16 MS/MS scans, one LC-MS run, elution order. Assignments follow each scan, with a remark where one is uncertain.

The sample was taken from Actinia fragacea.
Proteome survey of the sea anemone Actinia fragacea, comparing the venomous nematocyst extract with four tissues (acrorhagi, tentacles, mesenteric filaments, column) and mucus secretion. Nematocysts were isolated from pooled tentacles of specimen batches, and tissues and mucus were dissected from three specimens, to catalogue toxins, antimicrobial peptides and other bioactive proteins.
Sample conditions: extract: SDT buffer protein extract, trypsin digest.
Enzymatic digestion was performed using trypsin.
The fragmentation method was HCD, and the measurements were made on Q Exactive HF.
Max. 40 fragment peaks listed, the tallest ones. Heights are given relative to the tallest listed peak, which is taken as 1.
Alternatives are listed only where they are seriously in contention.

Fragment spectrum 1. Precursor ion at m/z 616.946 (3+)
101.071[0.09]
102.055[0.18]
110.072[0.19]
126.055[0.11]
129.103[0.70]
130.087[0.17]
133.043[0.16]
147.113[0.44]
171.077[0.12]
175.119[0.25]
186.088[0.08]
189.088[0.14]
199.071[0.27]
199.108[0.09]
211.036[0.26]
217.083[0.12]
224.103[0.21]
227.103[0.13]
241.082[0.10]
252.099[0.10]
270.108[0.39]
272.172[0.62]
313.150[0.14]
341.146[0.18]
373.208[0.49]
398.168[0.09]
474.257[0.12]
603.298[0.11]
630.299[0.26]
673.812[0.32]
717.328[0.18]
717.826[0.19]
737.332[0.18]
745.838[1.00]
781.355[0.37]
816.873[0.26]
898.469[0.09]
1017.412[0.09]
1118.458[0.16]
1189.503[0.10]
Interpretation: ESAAGSSGAAGREDETPEK
P(correct): 99%
Calculated monoisotopic mass: 1847.8133 Da; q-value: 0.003
Fragment ions:
mz,ion
147.113,y(1)
373.208,y(3)
474.257,y(4)
603.298,y(5)
630.299,y(12)^2+
673.812,y(13)^2+
717.328,y(14)^2+
745.838,y(15)^2+
781.355,y(16)^2+
816.873,y(17)^2+
217.083,b(2)
129.103,y(1)-18
130.087,y(1)-17
737.332,y(15)-17^2+
199.071,b(2)-18
270.108,b(3)-18
341.146,b(4)-18
398.168,b(5)-18
102.055,a(1)
189.088,a(2)
199.108,TP internal
227.103,PE internal
717.826,y(14)^2+ iso1

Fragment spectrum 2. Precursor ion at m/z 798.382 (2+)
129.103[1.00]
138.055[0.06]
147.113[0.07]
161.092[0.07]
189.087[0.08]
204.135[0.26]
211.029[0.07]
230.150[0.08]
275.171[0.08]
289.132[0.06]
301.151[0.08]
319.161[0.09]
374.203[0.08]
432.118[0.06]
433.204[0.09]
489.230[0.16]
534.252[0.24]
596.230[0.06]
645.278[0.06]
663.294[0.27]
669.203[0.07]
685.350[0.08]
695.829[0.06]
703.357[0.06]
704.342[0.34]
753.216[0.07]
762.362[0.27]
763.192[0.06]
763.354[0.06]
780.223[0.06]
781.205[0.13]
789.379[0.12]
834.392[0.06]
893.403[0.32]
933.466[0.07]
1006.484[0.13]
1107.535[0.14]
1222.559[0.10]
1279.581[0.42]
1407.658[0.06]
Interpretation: GTKGD(+14.02)TLM(+15.99)VETNDGK
P(correct): 75%
Could also be: GTK(+14.02)GDTLM(+15.99)VETNDGK (confidence 10%)
Same sequence; the site is what is uncertain.
Fragment ions (best match):
mz,ion
147.113,y(1)
204.135,y(2)
319.161,y(3)
433.204,y(4)
534.252,y(5)
663.294,y(6)
762.362,y(7)
933.466,b(9)
129.103,y(1)-18
301.151,y(3)-18
645.278,y(6)-18
789.379,prec-18^2+

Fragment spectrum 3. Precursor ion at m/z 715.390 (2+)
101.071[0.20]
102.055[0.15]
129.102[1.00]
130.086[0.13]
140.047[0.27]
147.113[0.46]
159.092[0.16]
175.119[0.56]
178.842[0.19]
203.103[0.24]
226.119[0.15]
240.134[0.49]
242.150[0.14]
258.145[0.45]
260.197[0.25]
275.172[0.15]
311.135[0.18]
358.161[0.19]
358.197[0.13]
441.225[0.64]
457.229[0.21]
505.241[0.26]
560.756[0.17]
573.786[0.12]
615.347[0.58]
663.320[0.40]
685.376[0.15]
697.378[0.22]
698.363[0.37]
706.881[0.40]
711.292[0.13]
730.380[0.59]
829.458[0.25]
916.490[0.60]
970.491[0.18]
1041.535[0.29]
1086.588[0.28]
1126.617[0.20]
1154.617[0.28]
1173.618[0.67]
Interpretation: TRLENQVEALQK via the M+1 peak
P(correct): 60%
Could also be: TRLENQVEALQ(+0.98)K (confidence 10%)
A deamidated peptide is hard to tell from a heavier isotope of the unmodified one.
Fragment ions (best match):
mz,ion
147.113,y(1)
275.172,y(2)
970.491,b(8)
1041.535,b(9)
1154.617,b(10)
129.102,y(1)-18
130.086,y(1)-17
258.145,y(2)-17
1126.617,a(10)
101.071,Q immonium
102.055,E immonium

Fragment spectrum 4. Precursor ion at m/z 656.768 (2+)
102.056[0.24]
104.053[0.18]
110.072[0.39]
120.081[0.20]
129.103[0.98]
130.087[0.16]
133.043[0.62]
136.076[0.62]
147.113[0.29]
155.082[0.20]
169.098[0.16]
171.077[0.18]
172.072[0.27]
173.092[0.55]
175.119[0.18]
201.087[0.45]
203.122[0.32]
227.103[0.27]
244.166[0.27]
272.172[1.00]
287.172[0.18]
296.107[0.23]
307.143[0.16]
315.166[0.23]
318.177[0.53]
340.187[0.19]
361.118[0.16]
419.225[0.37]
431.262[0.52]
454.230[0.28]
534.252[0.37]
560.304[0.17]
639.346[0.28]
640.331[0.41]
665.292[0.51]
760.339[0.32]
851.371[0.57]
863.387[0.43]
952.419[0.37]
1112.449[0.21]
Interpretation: AEC(+57.02)TWMDGNTK
P(correct): 99%
Calculated monoisotopic mass: 1311.5224 Da; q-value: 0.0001
Fragment ions:
mz,ion
147.113,y(1)
419.225,y(4)
534.252,y(5)
665.292,y(6)
851.371,y(7)
952.419,y(8)
1112.449,y(9)
201.087,b(2)
361.118,b(3)
129.103,y(1)-18
130.087,y(1)-17
173.092,a(2)
102.056,E immonium
104.053,M immonium
133.043,C(cam) immonium

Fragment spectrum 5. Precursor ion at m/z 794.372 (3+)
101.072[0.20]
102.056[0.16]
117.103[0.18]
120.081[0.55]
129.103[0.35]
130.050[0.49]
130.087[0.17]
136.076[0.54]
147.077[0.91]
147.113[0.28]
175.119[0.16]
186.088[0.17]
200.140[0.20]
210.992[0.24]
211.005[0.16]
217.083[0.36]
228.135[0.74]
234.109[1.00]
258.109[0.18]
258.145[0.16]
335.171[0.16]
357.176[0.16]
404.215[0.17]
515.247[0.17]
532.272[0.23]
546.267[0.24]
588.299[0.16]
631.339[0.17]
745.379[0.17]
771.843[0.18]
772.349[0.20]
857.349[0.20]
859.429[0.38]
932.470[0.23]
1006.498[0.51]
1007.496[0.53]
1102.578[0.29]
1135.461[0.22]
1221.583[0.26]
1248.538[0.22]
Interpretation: VQESESSNLN(+0.98)ADVFNNVQQEK via the M+1 peak
P(correct): 50%
Could also be: VQESESSN(+0.98)LNADVFNNVQQEK via the M+1 peak (confidence 35%)
Fragment ions (best match):
mz,ion
147.113,y(1)
404.215,y(3)
532.272,y(4)
631.339,y(5)
745.379,y(6)
859.429,y(7)
1006.498,y(8)
228.135,b(2)
357.176,b(3)
129.103,y(1)-18
130.087,y(1)-17
258.145,y(2)-18
515.247,y(4)-17
200.140,a(2)
101.072,Q immonium
102.056,E immonium
120.081,F immonium
1007.496,y(8) iso1

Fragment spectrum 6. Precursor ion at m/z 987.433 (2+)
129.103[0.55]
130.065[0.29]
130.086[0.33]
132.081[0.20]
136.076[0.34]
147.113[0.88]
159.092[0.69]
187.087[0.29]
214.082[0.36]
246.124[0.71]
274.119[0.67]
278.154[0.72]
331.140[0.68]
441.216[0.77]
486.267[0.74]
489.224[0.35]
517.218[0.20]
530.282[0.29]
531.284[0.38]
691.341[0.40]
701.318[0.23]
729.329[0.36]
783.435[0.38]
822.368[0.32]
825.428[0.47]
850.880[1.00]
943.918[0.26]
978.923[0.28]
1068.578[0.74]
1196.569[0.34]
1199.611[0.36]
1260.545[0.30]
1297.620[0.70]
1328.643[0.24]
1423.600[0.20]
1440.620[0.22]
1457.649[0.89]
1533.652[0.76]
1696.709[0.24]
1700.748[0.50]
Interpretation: unassigned

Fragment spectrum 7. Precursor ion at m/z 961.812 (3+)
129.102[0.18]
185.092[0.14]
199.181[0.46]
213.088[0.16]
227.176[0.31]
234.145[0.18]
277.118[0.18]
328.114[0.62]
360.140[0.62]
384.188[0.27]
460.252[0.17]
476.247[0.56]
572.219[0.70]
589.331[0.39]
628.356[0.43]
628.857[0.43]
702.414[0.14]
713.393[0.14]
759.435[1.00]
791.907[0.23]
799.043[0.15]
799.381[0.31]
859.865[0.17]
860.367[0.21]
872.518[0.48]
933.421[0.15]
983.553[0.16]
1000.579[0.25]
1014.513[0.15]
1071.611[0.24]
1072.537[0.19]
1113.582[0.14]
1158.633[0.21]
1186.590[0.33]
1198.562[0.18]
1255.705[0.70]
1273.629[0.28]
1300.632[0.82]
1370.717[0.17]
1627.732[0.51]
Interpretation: LLESLREC(+57.02)ANNPDDPSAQLGLINQSK via the M+1 peak
P(correct): 90%
Calculated monoisotopic mass: 2881.4240 Da; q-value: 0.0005
Fragment ions:
mz,ion
234.145,y(2)
476.247,y(4)
589.331,y(5)
702.414,y(6)
759.435,y(7)
872.518,y(8)
1000.579,y(9)
1071.611,y(10)
1255.705,y(12)
628.356,y(12)^2+
1370.717,y(13)
791.907,y(15)^2+
227.176,b(2)
1072.537,b(9)
1186.590,b(10)
1300.632,b(11)
1627.732,b(14)
129.102,y(1)-18
983.553,y(9)-17
933.421,b(17)-17^2+
199.181,a(2)
185.092,PS internal
213.088,PD internal
328.114,PDD internal
384.188,PSAQ internal
628.857,y(12)^2+ iso1

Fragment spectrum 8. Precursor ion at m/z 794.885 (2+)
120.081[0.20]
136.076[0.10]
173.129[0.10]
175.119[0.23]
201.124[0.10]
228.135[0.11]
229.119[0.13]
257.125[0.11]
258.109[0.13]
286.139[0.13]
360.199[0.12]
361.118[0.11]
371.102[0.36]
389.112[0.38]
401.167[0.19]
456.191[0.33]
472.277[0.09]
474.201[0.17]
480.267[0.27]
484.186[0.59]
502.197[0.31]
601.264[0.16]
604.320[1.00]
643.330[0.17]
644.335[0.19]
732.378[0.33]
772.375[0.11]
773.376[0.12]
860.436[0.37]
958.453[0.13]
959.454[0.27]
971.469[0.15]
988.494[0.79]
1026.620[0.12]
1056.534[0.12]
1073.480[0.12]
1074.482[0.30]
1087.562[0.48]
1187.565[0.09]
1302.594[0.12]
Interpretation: C(+39.99)TGSIVQQQPFGGAR
P(correct): 70%
Fragment ions:
mz,ion
175.119,y(1)
360.199,y(4)
604.320,y(6)
732.378,y(7)
860.436,y(8)
988.494,y(9)
1087.562,y(10)
389.112,b(4)
502.197,b(5)
601.264,b(6)
971.469,y(9)-17
371.102,b(4)-18
484.186,b(5)-18
361.118,a(4)
474.201,a(5)
173.129,SI-28 internal
201.124,SI internal
228.135,VQ internal
257.125,QQ internal
120.081,F immonium

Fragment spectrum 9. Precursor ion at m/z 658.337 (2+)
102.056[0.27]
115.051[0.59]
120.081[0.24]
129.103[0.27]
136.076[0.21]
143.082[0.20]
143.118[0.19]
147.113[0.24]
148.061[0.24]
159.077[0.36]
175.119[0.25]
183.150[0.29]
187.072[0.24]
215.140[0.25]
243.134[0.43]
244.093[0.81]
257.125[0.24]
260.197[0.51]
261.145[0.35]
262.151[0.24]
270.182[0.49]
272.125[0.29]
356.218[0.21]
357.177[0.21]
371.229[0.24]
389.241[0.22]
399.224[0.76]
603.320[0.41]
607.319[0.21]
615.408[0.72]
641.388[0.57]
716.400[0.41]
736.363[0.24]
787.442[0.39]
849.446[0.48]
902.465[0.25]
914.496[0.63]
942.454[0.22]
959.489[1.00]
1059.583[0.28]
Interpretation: (+43.01)-AELGDALNQVSR
P(correct): 85%
Calculated monoisotopic mass: 1314.6528 Da; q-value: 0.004
Fragment ions:
mz,ion
175.119,y(1)
262.151,y(2)
603.320,y(5)
716.400,y(6)
787.442,y(7)
902.465,y(8)
959.489,y(9)
115.051,b(1)
244.093,b(2)
357.177,b(3)
942.454,y(9)-17
102.056,E immonium

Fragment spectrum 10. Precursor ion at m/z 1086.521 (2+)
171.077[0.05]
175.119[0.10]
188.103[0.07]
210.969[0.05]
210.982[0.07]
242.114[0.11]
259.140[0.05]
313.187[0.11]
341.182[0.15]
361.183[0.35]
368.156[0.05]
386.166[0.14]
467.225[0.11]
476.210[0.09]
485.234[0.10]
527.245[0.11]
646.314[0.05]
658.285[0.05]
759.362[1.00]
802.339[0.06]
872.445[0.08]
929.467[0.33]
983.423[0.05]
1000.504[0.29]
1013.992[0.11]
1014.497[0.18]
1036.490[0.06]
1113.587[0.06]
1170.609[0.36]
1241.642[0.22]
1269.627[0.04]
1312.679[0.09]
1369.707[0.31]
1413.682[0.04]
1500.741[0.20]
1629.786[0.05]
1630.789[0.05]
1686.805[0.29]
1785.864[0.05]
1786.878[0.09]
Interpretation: GSP(+15.99)GAVGEMGASGLAGLPGIDGER via the M+1 peak
P(correct): 95%
Calculated monoisotopic mass: 2170.0324 Da
Fragment ions:
mz,ion
175.119,y(1)
361.183,y(3)
476.210,y(4)
646.314,y(6)
1241.642,y(13)
1312.679,y(14)
1369.707,y(15)
1500.741,y(16)
1629.786,y(17)
1686.805,y(18)
1785.864,y(19)
1013.992,y(22)^2+
386.166,b(5)
485.234,b(6)
802.339,b(9)
368.156,b(5)-18
467.225,b(6)-18
171.077,P(+15.99)G internal
242.114,P(+15.99)GA internal
341.182,P(+15.99)GAV internal
527.245,P(+15.99)GAVGE internal
1014.497,y(22)^2+ iso1
1630.789,y(17) iso1
1786.878,y(19) iso1

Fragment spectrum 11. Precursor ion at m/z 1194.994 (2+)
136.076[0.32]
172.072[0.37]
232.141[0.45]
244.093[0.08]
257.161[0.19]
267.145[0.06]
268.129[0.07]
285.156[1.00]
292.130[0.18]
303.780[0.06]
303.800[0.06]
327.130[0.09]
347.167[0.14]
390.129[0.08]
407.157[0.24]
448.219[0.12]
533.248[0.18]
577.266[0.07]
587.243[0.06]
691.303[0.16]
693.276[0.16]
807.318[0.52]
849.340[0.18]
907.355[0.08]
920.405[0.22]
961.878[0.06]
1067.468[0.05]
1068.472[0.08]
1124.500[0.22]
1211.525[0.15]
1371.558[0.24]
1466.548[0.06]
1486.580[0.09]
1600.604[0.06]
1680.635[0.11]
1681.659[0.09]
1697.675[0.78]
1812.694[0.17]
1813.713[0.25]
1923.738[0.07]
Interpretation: NGLYQDPNDC(+57.02)SGFINC(+57.02)WDGR via the M+1 peak
P(correct): 99%
Calculated monoisotopic mass: 2386.9695 Da; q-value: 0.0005
Fragment ions:
mz,ion
232.141,y(2)
347.167,y(3)
533.248,y(4)
693.276,y(5)
807.318,y(6)
920.405,y(7)
1067.468,y(8)
1124.500,y(9)
1211.525,y(10)
1371.558,y(11)
1486.580,y(12)
1697.675,y(14)
849.340,y(14)^2+
1812.694,y(15)
172.072,b(2)
285.156,b(3)
448.219,b(4)
691.303,b(6)
1680.635,y(14)-17
1923.738,y(16)-17
961.878,y(16)-18^2+
267.145,b(3)-18
268.129,b(3)-17
257.161,a(3)
244.093,QD internal
292.130,YQ internal
327.130,DPN internal
407.157,YQD internal
136.076,Y immonium
1068.472,y(8) iso1
1813.713,y(15) iso1

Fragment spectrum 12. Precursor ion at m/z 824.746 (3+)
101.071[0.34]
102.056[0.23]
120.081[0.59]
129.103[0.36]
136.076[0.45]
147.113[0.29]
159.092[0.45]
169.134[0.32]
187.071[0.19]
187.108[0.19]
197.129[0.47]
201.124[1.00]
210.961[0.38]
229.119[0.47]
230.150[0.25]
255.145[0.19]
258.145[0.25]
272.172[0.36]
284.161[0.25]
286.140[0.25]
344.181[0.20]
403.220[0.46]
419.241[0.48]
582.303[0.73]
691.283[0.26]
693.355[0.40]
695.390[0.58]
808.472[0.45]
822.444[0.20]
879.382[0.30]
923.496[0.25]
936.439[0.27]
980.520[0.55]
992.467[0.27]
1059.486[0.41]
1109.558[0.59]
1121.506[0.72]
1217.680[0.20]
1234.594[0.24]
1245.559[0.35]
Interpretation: DIGEPTHEIELQEGDLLYFPR via the M+1 peak
P(correct): 99%
Calculated monoisotopic mass: 2470.2016 Da; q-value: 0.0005
Fragment ions:
mz,ion
272.172,y(2)
419.241,y(3)
582.303,y(4)
695.390,y(5)
808.472,y(6)
923.496,y(7)
980.520,y(8)
1109.558,y(9)
229.119,b(2)
286.140,b(3)
879.382,b(8)
992.467,b(9)
1121.506,b(10)
1234.594,b(11)
255.145,y(2)-17
201.124,a(2)
258.145,a(3)
187.071,GE internal
101.071,Q immonium
102.056,E immonium
120.081,F immonium
136.076,Y immonium

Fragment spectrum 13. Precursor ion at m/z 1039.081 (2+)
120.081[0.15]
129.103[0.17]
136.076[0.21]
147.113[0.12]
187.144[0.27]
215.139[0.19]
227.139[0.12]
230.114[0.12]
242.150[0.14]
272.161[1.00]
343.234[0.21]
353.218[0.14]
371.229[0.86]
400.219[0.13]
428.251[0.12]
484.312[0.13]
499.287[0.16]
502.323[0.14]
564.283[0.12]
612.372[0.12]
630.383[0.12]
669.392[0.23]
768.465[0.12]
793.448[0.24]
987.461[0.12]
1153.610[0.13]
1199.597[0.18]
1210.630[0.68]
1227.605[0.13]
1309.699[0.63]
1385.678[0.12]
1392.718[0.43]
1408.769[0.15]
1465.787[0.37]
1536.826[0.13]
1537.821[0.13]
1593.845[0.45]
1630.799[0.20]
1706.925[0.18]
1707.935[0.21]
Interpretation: SALVIGAGVIGATTAYELLEK via the M+1 peak
P(correct): 90%
Calculated monoisotopic mass: 2075.1514 Da; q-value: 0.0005
Fragment ions:
mz,ion
147.113,y(1)
502.323,y(4)
272.161,b(3)
371.229,b(4)
484.312,b(5)
612.372,b(7)
669.392,b(8)
768.465,b(9)
129.103,y(1)-18
353.218,b(4)-18
343.234,a(4)
230.114,GAT internal
242.150,IGA internal
136.076,Y immonium

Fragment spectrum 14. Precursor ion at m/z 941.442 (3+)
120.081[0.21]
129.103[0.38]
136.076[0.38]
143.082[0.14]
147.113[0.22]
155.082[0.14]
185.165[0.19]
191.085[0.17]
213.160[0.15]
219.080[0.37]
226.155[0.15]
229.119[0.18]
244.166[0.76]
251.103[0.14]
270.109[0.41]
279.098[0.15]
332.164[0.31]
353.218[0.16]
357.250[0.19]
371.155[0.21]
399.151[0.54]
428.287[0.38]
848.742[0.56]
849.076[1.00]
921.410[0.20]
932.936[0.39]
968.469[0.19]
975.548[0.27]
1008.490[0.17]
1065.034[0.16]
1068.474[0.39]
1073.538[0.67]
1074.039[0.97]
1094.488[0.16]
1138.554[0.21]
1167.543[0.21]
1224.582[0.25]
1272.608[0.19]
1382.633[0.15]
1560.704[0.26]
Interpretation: YDPGDEPIAEEPFRFETELDDLPK
P(correct): 90%
Calculated monoisotopic mass: 2821.2970 Da; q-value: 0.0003
Fragment ions:
mz,ion
147.113,y(1)
244.166,y(2)
357.250,y(3)
968.469,y(16)^2+
1073.538,y(18)^2+
1272.608,y(22)^2+
848.742,y(22)^3+
279.098,b(2)
129.103,y(1)-18
226.155,y(2)-18
1065.034,y(18)-17^2+
251.103,a(2)
270.109,DPG internal
399.151,PGDE internal
120.081,F immonium
136.076,Y immonium
849.076,y(22)^3+ iso1
1074.039,y(18)^2+ iso1

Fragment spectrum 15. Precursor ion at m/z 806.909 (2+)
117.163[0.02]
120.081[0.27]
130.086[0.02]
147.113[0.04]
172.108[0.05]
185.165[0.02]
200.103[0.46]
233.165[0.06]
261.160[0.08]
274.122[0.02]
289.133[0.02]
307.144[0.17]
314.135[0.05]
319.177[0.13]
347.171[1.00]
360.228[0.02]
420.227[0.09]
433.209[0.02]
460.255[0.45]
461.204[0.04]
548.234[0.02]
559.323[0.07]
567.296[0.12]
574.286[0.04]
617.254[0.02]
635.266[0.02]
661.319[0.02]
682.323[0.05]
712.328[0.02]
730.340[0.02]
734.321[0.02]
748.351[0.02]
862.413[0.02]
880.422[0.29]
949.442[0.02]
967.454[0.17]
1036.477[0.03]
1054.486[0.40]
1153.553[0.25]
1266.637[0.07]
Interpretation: (+43.01)-GVFLVSSPTDFLC(+57.02)K
P(correct): 90%
Calculated monoisotopic mass: 1611.7967 Da; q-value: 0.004
Fragment ions:
mz,ion
147.113,y(1)
307.144,y(2)
420.227,y(3)
567.296,y(4)
682.323,y(5)
880.422,y(7)
967.454,y(8)
1054.486,y(9)
1153.553,y(10)
1266.637,y(11)
200.103,b(2)
347.171,b(3)
460.255,b(4)
559.323,b(5)
130.086,y(1)-17
289.133,y(2)-18
862.413,y(7)-18
949.442,y(8)-18
1036.477,y(9)-18
172.108,a(2)
319.177,a(3)
233.165,FL-28 internal
261.160,FL internal
274.122,LC(+57.02) internal
314.135,PTD internal
360.228,VFL internal
461.204,PTDF internal
574.286,PTDFL internal
734.321,PTDFLC(+57.02) internal
120.081,F immonium

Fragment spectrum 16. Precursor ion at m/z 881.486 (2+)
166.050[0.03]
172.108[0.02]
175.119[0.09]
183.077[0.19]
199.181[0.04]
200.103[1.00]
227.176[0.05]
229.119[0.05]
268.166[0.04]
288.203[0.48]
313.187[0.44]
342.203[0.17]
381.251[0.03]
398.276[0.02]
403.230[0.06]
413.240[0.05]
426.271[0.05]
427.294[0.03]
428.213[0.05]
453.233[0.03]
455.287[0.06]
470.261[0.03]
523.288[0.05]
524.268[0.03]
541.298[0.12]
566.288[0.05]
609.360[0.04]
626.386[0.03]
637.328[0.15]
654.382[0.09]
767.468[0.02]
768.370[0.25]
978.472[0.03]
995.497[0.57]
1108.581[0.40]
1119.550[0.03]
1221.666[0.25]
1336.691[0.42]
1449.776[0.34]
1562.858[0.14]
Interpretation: AQILDLINLMAYDLR
P(correct): 99%
Calculated monoisotopic mass: 1760.9495 Da; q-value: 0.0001
Fragment ions:
mz,ion
175.119,y(1)
288.203,y(2)
403.230,y(3)
566.288,y(4)
637.328,y(5)
768.370,y(6)
995.497,y(8)
1108.581,y(9)
1221.666,y(10)
1336.691,y(11)
1449.776,y(12)
1562.858,y(13)
200.103,b(2)
313.187,b(3)
426.271,b(4)
541.298,b(5)
654.382,b(6)
767.468,b(7)
978.472,y(8)-17
183.077,b(2)-17
523.288,b(5)-18
524.268,b(5)-17
172.108,a(2)
398.276,a(4)
626.386,a(6)
199.181,IL-28 internal
227.176,IL internal
229.119,LD internal
342.203,ILD internal
455.287,ILDL internal
470.261,QILD internal